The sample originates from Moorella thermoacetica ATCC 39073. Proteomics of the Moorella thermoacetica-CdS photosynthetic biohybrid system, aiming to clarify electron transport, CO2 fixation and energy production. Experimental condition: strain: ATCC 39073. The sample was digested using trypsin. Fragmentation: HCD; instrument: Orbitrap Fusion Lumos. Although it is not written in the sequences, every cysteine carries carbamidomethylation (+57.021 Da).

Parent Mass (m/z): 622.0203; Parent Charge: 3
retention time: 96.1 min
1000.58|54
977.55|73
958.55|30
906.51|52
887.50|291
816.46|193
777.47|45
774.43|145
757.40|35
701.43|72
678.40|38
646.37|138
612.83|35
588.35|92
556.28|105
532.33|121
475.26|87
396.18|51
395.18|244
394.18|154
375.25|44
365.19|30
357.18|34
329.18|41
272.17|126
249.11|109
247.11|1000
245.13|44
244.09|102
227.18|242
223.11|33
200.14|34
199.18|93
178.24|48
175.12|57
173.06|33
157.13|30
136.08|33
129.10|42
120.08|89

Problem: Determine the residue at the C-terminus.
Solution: Arginine (R)

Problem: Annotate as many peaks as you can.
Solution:
y1 +R: 175.12
y4 +PLF: 532.33
y5 +N: 646.37
y6 +Q: 774.43
y8 +AL: 958.55
b3 +INH: 365.19
b7: 777.47
b8 +E: 906.51
b9 +A: 977.55
y6-NH3: 757.40
a2: 200.14
F immonium: 120.08

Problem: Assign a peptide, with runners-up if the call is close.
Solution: INHISLVEALQNPLFR
Match probability: 0.99

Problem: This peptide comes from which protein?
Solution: Radical SAM (Moth_1786, Q2RHK2), residues 360 to 375 (shared; other genes: 2).

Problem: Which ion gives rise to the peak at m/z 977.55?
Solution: The ion observed at m/z 977.55 is b9. It represents the first 9 residues (INHISLVEA), charge 1+.

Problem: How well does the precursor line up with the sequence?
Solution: Compared with the calculated m/z (622.0195), the error amounts to +1.3 ppm.